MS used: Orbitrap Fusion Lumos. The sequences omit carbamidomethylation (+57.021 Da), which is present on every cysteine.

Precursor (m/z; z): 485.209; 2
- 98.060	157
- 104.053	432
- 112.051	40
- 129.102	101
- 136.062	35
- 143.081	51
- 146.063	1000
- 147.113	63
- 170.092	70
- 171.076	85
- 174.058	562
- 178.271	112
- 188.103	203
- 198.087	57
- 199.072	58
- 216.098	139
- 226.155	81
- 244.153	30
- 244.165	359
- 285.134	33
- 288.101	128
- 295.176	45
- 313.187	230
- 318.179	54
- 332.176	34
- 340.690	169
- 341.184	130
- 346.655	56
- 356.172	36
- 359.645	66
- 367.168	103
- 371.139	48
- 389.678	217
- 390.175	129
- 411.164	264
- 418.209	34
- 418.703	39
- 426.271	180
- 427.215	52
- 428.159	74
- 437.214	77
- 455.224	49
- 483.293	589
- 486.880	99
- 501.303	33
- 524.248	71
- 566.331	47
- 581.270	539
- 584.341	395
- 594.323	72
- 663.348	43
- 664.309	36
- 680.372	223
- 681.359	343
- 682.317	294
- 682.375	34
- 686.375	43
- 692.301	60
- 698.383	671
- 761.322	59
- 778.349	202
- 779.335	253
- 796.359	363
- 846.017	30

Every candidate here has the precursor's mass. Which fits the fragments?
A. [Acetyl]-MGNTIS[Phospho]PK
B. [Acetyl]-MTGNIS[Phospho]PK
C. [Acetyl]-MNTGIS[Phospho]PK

Option C, [Acetyl]-MNTGIS[Phospho]PK.

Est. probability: 99%
Ion assignments:
147.113: y1
244.165: y2
411.164: y3
524.248: y4
581.270: y5
682.317: y6
796.359: y7
174.058: b1
288.101: b2
129.102: y1-18
226.155: y2-18
313.187: y3-98
426.271: y4-98
483.293: y5-98
584.341: y6-98
664.309: y6-18
698.383: y7-98
778.349: y7-18
779.335: y7-17
389.678: y7-18(2+)
390.175: y7-17(2+)
371.139: b3-18
428.159: b4-18
146.063: a1
188.103: int NT-28
198.087: int NT-18
216.098: int NT
104.053: Imm-M